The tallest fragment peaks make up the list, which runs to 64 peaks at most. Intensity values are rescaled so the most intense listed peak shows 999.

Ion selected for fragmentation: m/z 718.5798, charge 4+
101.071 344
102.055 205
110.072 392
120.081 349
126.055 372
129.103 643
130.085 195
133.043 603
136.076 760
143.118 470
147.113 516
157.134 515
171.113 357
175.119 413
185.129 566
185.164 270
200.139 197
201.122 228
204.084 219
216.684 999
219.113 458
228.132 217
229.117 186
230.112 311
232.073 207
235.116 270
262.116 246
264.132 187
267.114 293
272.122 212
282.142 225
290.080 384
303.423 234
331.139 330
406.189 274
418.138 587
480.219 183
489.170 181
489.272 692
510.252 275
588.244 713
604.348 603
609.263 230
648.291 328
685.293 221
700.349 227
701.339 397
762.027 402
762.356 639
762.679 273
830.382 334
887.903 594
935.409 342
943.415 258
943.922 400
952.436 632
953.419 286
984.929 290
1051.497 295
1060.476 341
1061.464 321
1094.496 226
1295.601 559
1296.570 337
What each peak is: 101.07 [imm(Q)], 102.06 [imm(E)], 110.07 [imm(H)], 129.10 [y1-H2O], 130.09 [y1-NH3], 133.04 [imm(C(cam))], 136.08 [imm(Y)], 143.12 [a2], 147.11 [y1], 171.11 [b2], 228.13 [internal-GVA], 264.13 [internal-PPS-H2O], 272.12 [internal-N[+0.9840]GV], 282.14 [internal-PPS], 331.14 [b3], 406.19 [y4], 418.14 [internal-C[+57.0215]EQ], 510.25 [internal-PPSVE], 588.24 [b5], 648.29 [y11++], 685.29 [b6], 762.03 [y21+++], 762.36 [y21+++ isotope], 830.38 [y15++], 887.90 [y16++], 943.42 [y17-H2O++], 943.92 [y17-NH3++], 952.44 [y17++], 1061.46 [y9], 1295.60 [y11], 1296.57 [b24-H2O++]
Putative peptide: VAC[+57.0215]EQPPSVEN[+0.9840]GVAHPHSEIYYSGDK
Estimated confidence: highly likely, 90%
Monoisotopic mass: 2870.2817 Da
From protein: Coagulation factor XIII B chain (F13b, Q07968)
Position in protein: 335-360
Neutral mass: 2870.290 Da
Residues whose order the peaks leave open: V1-A2, E4-Q5, P7-V9, G12-H15, P16-H17, S18-Y22, S23-D25

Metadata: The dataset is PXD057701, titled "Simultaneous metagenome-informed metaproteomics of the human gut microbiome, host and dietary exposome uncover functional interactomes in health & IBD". Species listed for the study: Homo sapiens and Mus musculus. Digestion of the proteins employed trypsin. Fragmentation used: HCD.